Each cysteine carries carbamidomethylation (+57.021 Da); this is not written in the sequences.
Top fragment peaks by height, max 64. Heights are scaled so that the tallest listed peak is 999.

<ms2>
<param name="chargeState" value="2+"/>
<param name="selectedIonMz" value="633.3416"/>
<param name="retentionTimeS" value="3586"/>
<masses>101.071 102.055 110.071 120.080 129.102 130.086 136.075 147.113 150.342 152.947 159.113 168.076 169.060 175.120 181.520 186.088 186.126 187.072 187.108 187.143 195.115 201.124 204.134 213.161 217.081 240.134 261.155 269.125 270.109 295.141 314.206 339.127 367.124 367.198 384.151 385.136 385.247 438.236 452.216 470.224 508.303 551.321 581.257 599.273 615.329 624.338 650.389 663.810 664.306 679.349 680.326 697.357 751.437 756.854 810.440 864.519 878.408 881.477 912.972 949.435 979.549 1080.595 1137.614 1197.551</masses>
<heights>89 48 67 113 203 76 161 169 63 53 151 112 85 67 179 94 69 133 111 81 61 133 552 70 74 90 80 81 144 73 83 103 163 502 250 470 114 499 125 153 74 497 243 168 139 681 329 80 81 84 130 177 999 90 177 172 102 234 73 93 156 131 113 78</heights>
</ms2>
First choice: QGTDITVLAYGK (confident, 99%)
Mods: none | Monoisotopic mass: 1264.6663 Da | Precursor error: +1.8 ppm | Matched intensity: 72% | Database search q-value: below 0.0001 | Source protein: Pyruvate dehydrogenase complex subunit PD-HE1Beta (PDHE1B, S8EYR0) | Location: 337-348 | Precursor neutral mass: 1264.669 Da | Residues whose order the peaks leave open: none
Assigned peaks: 147.113 = y(1) | 204.134 = y(2) | 367.198 = y(3) | 438.236 = y(4) | 551.321 = y(5) | 650.389 = y(6) | 751.437 = y(7) | 864.519 = y(8) | 979.549 = y(9) | 1080.595 = y(10) | 1137.614 = y(11) | 186.088 = b(2) | 129.102 = y(1)-18 | 130.086 = y(1)-17 | 186.126 = y(2)-18 | 187.108 = y(2)-17 | 168.076 = b(2)-18 | 169.060 = b(2)-17 | 269.125 = b(3)-18 | 270.109 = b(3)-17 | 384.151 = b(4)-18 | 385.136 = b(4)-17 | 599.273 = b(6)-17 | 697.357 = b(7)-18 | 810.440 = b(8)-18 | 881.477 = b(9)-18 | 101.071 = a(1) | 624.338 = precursor-18^2 | 201.124 = TV internal | 213.161 = VL internal | 217.081 = TD internal | 314.206 = ITV internal | 385.247 = TVLA internal | 136.075 = imm. Y

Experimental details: The analysed material came from Toxoplasma gondii ME49. The sample: strain: ME49; extract: in-gel tryptic digest. Protein cleavage by trypsin. The measurements were made on Orbitrap Eclipse.